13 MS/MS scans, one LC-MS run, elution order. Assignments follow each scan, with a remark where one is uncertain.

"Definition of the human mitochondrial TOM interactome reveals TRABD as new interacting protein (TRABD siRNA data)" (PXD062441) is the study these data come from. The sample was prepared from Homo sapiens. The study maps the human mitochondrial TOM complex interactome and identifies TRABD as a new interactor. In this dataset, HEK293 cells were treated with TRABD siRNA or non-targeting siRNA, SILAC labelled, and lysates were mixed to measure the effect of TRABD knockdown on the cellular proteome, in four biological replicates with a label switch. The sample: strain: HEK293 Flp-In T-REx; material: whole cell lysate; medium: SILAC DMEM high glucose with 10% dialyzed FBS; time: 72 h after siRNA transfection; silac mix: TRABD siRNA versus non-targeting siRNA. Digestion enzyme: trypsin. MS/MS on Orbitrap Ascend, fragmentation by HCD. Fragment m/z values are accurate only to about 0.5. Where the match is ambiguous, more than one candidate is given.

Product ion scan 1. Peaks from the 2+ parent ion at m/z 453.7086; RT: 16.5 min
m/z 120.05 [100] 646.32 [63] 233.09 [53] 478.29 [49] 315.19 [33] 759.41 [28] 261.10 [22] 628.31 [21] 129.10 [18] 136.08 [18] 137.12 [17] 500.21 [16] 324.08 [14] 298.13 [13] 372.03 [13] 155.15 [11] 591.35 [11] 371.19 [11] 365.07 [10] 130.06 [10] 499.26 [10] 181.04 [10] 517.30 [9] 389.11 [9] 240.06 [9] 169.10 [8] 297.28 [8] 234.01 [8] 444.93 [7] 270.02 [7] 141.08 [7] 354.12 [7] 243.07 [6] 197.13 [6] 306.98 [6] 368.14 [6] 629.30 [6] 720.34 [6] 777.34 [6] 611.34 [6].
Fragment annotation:
  136.08 imm. Y
  155.15 y1
  169.10 b2-H2O
  297.28 y2-H2O
  298.13 b3-H2O or y2-NH3
  315.19 y2
  444.93 precursor-H2O(2+)
  478.29 y3
  591.35 y4
  720.34 y5
  759.41 y6-H2O
  777.34 y6
Possible sequences:
* EGEIYC[+57.0215]K[+8.0142], very strong
Chemical formula: C32[13C]6H59N7[15N]2O14S
Calculated monoisotopic mass: 905.4044 Da
Matched intensity: 29%
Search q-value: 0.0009

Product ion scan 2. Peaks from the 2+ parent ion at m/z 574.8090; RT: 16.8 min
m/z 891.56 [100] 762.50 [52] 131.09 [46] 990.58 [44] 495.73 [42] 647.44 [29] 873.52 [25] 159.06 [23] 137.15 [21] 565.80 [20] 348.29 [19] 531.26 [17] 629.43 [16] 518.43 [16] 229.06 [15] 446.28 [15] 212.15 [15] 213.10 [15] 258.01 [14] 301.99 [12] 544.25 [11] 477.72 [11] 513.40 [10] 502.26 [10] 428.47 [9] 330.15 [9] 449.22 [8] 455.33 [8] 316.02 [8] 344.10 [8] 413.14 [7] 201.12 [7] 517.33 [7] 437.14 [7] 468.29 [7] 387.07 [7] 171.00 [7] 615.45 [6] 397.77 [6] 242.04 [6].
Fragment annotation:
  131.09 a2
  137.15 y1-H2O
  159.06 b2
  212.15 y2
  348.29 y3
  387.07 b4
  446.28 y8(2+)
  495.73 y9(2+)
  502.26 b5
  518.43 y5
  531.26 y10(2+)
  565.80 precursor-H2O(2+)
  629.43 y6-H2O
  647.44 y6
  762.50 y7
  873.52 y8-H2O
  891.56 y8
  990.58 y9
Possible sequences:
* SAVEDEGLK[+8.0142]GK[+8.0142], very strong
Chemical formula: C35[13C]12H81N9[15N]4O19
Calculated monoisotopic mass: 1147.6056 Da
Matched intensity: 72%
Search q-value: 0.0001

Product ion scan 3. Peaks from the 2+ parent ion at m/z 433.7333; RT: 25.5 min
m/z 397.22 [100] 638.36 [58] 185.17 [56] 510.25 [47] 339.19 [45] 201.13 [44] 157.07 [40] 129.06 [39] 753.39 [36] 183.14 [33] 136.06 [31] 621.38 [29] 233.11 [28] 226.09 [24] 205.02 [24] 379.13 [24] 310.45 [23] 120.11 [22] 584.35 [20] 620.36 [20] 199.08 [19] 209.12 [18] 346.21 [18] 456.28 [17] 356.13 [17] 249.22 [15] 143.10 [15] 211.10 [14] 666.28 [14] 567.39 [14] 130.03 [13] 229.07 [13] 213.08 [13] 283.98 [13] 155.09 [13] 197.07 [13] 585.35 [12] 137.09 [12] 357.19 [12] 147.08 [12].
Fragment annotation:
  185.17 y1
  201.13 a2
  211.10 b2-H2O
  229.07 b2
  339.19 b3-H2O
  379.13 y3-H2O
  397.22 y3
  510.25 y4
  567.39 b5
  620.36 y5-H2O
  621.38 y5-NH3
  638.36 y5
Possible sequences:
* EVQLPDR[+10.0083], very strong
Chemical formula: C30[13C]6H61N7[15N]4O13
Calculated monoisotopic mass: 865.4533 Da
Matched intensity: 45%
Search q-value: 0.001

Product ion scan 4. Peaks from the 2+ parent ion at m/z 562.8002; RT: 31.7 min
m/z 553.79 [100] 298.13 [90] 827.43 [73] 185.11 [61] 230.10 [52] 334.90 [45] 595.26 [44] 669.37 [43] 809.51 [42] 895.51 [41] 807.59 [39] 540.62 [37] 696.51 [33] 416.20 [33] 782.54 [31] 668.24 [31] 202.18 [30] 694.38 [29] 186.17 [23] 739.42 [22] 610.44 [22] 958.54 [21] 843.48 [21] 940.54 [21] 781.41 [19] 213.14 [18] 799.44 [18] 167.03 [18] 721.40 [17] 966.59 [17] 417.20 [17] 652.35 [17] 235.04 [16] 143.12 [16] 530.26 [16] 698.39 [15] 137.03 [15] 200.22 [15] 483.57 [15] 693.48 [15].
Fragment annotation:
  185.11 y1
  298.13 y2 or y5(2+)
  530.26 b4
  553.79 precursor-H2O(2+)
  595.26 y5
  696.51 y6
  698.39 b6
  799.44 a7
  827.43 b7
  843.48 y7
  940.54 b8
  958.54 y8
Possible sequences:
* R[+10.0083]DFTPAELR[+10.0083], very strong
Chemical formula: C36[13C]12H77N7[15N]8O15
Calculated monoisotopic mass: 1123.5889 Da
Matched intensity: 41%
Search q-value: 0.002

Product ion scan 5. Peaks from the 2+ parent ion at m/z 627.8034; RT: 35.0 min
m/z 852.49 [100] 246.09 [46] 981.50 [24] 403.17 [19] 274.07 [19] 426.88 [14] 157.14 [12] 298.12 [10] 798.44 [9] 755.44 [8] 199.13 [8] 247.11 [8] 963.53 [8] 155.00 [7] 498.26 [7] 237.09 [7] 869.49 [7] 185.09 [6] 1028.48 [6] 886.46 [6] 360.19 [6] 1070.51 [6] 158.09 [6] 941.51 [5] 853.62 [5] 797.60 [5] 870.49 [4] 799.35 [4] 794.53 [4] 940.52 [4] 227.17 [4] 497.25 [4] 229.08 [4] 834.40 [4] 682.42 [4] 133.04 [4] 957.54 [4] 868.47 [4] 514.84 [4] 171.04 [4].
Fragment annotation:
  133.04 a1
  185.09 y1
  246.09 a2
  274.07 b2
  298.12 y2
  403.17 b3
  426.88 y8(2+)
  498.26 y4
  755.44 y7
  834.40 y8-H2O
  852.49 y8
  853.62 y8 M+1
  957.54 b9
  963.53 y9-H2O
  981.50 y9
  1070.51 b10
Possible sequences:
* C[+57.0215]LEPEGAAELR[+10.0083], very strong
Chemical formula: C45[13C]6H85N11[15N]4O19S
Calculated monoisotopic mass: 1253.5950 Da
Matched intensity: 68%
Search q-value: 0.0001

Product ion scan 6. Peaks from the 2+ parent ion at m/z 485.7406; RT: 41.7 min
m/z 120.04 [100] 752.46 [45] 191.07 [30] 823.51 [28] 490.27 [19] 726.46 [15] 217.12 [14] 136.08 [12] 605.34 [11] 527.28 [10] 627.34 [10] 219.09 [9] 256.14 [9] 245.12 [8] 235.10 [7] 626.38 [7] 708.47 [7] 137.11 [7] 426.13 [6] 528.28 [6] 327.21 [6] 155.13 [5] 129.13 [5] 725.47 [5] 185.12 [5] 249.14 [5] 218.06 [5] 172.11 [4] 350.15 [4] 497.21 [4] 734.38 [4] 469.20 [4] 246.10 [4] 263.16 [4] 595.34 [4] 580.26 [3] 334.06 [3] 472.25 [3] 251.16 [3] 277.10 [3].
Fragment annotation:
  136.08 imm. Y
  155.13 y1
  191.07 a2
  219.09 b2
  256.14 y2
  327.21 y3
  472.25 y4-H2O
  490.27 y4
  605.34 y5
  626.38 b5-H2O
  734.38 y6-H2O
  752.46 y6
  823.51 y7
Possible sequences:
* FAFDYATK[+8.0142], very strong
Chemical formula: C41[13C]6H63N7[15N]2O13
Calculated monoisotopic mass: 969.4687 Da
Matched intensity: 43%
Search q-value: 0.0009

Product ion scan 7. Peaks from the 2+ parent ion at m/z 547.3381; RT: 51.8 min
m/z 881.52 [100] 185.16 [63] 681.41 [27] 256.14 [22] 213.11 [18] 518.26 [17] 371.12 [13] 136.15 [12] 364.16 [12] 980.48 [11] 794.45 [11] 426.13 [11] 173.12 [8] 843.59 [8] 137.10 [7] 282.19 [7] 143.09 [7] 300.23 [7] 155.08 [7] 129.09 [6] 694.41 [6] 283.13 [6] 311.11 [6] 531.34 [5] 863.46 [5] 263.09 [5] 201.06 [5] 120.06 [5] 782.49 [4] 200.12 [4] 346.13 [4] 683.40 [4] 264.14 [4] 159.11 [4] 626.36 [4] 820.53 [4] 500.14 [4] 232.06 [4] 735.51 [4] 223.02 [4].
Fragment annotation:
  155.08 y1
  185.16 a2
  213.11 b2
  256.14 y5(2+)
  311.11 y3
  626.36 y6
  683.40 y7
  782.49 y8
  863.46 y9-H2O
  881.52 y9
Possible sequences:
* VIVVGDLSVGK[+8.0142], very strong
Chemical formula: C43[13C]6H88N10[15N]2O15
Calculated monoisotopic mass: 1092.6634 Da
Matched intensity: 50%
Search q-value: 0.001

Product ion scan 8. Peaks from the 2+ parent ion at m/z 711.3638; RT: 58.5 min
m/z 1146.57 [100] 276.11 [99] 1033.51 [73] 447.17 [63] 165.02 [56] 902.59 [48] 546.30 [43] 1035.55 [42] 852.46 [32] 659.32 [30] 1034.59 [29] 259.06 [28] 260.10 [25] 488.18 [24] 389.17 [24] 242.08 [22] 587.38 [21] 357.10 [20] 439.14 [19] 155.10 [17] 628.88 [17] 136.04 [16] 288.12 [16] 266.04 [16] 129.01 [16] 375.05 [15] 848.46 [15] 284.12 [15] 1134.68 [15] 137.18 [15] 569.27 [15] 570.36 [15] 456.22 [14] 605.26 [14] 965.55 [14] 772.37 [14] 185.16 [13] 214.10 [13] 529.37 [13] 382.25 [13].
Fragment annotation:
  136.04 imm. Y
  155.10 y1
  259.06 b2-NH3
  266.04 y2-H2O
  276.11 b2
  284.12 y2
  389.17 b3
  447.17 y3
  546.30 y4
  628.88 y10-H2O(2+)
  659.32 y5
  848.46 a7
  902.59 y7
  1033.51 y8
  1034.59 y8 M+1
  1146.57 y9
Possible sequences:
* FQIMNEIVYEK[+8.0142], very strong
Chemical formula: C59[13C]6H100N12[15N]2O19S
Calculated monoisotopic mass: 1420.7152 Da
Matched intensity: 57%
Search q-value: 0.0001

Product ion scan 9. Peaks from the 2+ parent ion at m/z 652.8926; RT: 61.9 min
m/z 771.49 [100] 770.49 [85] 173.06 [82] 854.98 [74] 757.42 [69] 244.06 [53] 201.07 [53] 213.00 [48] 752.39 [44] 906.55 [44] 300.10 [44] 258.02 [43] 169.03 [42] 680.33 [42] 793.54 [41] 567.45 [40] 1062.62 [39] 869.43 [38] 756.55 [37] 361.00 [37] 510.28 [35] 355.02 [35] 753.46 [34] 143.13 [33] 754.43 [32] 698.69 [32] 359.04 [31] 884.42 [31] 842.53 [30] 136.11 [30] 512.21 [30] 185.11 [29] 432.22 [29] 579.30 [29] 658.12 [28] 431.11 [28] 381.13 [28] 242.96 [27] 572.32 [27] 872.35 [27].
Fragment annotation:
  185.11 y1
  242.96 b2
  300.10 b3
  381.13 b4-H2O or y3
  510.28 y4
  512.21 b5
  567.45 y5
  680.33 y6
  793.54 y7
  906.55 y8
  1062.62 y10
Possible sequences:
* IEGVLLLGEPVR[+10.0083], very strong
Chemical formula: C53[13C]6H103N11[15N]4O17
Calculated monoisotopic mass: 1303.7739 Da
Matched intensity: 24%
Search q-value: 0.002

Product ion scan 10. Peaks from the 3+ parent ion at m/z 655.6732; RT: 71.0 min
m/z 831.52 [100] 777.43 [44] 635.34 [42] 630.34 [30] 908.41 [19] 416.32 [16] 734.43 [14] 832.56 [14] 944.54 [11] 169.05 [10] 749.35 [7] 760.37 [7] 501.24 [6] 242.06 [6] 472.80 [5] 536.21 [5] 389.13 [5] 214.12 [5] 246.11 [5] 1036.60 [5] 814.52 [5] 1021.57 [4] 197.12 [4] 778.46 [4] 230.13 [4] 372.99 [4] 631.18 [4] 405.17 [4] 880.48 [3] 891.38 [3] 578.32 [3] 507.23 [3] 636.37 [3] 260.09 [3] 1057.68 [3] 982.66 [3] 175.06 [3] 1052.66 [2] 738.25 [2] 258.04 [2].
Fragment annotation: nothing assigned
Possible sequences: unassigned

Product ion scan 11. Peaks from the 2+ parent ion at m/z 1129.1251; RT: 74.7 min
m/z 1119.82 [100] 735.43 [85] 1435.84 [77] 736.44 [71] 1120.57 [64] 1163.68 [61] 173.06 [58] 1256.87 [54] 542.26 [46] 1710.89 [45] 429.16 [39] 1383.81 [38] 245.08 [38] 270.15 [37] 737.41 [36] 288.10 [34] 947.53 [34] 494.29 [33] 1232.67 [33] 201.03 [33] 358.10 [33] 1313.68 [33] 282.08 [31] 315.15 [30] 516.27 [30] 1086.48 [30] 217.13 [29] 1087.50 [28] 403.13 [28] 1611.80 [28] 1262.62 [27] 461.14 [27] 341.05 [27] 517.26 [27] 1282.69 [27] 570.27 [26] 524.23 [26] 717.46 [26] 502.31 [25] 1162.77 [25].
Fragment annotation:
  494.29 y4
  947.53 a9
  1119.82 precursor-H2O(2+)
  1282.69 y11
  1383.81 y12
  1611.80 y14
  1710.89 y15
Possible sequences:
* VGQYVVDLTSFEQLALPVLR[+10.0083], weak

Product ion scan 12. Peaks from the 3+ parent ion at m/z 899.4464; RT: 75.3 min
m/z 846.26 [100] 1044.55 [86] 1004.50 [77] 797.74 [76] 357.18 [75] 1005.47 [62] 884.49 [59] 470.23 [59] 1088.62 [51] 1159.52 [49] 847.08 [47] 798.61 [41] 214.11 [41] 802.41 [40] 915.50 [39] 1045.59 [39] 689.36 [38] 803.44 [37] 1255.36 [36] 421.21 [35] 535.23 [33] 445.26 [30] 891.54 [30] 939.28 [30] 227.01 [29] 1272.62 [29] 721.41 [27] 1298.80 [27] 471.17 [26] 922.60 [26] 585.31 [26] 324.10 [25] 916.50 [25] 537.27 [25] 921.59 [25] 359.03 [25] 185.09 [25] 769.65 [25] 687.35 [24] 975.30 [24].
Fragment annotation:
  185.09 y1
  445.26 y3
  769.65 b14(2+)
  884.49 y7
  1044.55 y8
  1045.59 y8 M+1
  1159.52 y9
  1272.62 y10
Possible sequences:
* DLPTSPVDLVINC[+57.0215]LDC[+57.0215]PENVFLR[+10.0083], strong
Chemical formula: C111[13C]6H188N26[15N]4O38S2
Calculated monoisotopic mass: 2695.3225 Da
Matched intensity: 21%
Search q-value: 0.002

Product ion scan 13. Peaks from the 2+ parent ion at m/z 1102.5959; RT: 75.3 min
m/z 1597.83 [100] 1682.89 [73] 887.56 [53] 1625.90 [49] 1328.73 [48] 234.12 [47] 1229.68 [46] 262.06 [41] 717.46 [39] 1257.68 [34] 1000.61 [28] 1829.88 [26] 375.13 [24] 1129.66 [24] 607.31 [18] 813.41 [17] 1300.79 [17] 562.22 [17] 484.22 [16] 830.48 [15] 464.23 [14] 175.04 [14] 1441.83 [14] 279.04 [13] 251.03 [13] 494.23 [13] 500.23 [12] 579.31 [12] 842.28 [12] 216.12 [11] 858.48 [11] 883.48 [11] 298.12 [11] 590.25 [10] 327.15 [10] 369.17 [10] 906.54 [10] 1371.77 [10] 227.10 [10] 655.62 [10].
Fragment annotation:
  175.04 y1
  234.12 a2
  262.06 b2
  375.13 b3
  494.23 a4
  500.23 y4
  562.22 b5-NH3
  579.31 b5
  717.46 y6
  813.41 y7-NH3 or y15(2+)
  830.48 y7
  842.28 y16(2+)
  858.48 b8-H2O
  887.56 y8
  906.54 y17-H2O(2+)
  1000.61 y9
  1129.66 y10
  1257.68 y11
  1300.79 b12-NH3
  1328.73 y12
  1441.83 y13
  1625.90 y15
  1682.89 y16
  1829.88 y17
Possible sequences:
* [+57.0215]-GFLFGPSLAQELGLGC[+57.0215]VLIR, weak